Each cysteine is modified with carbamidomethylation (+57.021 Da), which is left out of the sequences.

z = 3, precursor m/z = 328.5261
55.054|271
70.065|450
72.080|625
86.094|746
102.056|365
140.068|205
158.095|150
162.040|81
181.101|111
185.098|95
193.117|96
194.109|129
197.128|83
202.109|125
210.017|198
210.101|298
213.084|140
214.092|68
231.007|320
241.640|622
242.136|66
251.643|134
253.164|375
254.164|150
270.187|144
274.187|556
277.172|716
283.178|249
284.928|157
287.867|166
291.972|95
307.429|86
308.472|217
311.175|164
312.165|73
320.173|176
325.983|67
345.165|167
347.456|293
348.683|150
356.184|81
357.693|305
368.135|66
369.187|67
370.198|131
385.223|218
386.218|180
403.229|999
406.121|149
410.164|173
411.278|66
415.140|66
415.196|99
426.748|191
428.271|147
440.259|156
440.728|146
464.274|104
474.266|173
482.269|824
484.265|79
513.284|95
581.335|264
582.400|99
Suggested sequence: IRPDVEVR
Est. probability: 0.80
Measured neutral mass: 982.556 Da
Matched peaks: P immonium at 70.065, V immonium at 72.080, L/I immonium at 86.094, E immonium at 102.056, y1-NH3 at 158.095, b4++ at 241.640, b2-NH3 at 253.164, b2 at 270.187, y2 at 274.187, y6-H2O++ at 348.683, y6++ at 357.693, int. RPD at 369.187, y3-H2O at 385.223, y3 at 403.229, b4 at 482.269, b5 at 581.335

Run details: The analysed material came from Haloferax mediterranei ATCC 33500. Experimental condition: strain: R-4 (ATCC 33500); material: membrane fraction (detergent micelles); genotype: wild type; treatment: anaerobic with 50 mM nitrate (denitrifying); time: 6 days anaerobic incubation; medium: 20% salt water with 0.5% yeast extract; extract: Triton X-100 solubilised membrane proteins; method: reversed-phase peptide LC, positive ESI QTOF, Auto MS/MS. Proteins were subjected to digestion with trypsin. MS/MS fragmentation: CID.